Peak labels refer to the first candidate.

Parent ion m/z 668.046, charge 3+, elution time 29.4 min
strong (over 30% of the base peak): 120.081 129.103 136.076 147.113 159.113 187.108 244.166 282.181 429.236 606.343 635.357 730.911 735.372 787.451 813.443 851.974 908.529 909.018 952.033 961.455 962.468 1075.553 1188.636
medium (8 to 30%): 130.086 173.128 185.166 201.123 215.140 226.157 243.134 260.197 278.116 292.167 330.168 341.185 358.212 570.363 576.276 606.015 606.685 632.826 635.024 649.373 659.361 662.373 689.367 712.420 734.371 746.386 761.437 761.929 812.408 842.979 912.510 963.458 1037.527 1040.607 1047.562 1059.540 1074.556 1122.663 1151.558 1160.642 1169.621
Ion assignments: y1 (147.113) | y2 (244.166) | y3 (358.212) | y5 (570.363) | y7 (813.443) | y8 (912.510) | y9 (1040.607) | y11++ (649.373) | y12++ (730.911) | y13++ (787.451) | y14++ (851.974) | y15+++ (606.015) | y16++ (952.033) | y16+++ (635.024) | b2 (187.108) | b4 (429.236) | y1-H2O (129.103) | y1-NH3 (130.086) | y2-H2O (226.157) | y3-NH3 (341.185) | y14-H2O++ (842.979) | b3-H2O (282.181) | a2 (159.113) | p-NH3+++ (662.373) | SL-CO internal (173.128) | SL internal (201.123) | LE-CO internal (215.140) | LE internal (243.134) | YK internal (292.167) | SLE internal (330.168) | Y immonium (136.076) | y16+++ isotope (635.357)
Peptide: VSLEIYKEKVNELVNPK 99%
Mods: none | Explained intensity: 59% | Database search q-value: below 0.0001 | From protein: Hydrogenase expression/formation protein related (MMP0291, Q6M0H9) | Location: 317-333

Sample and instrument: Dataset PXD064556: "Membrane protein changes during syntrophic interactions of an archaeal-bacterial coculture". The study covers Nitratidesulfovibrio vulgaris str. Hildenborough and Methanococcus maripaludis S2. Sample conditions: treatment: monoculture; material: whole cells; medium: CCMA medium, anaerobic, 37 °C; time: stationary phase. Peptides were produced with trypsin as the protease. Fragmentation: HCD; instrument: Orbitrap Exploris 480.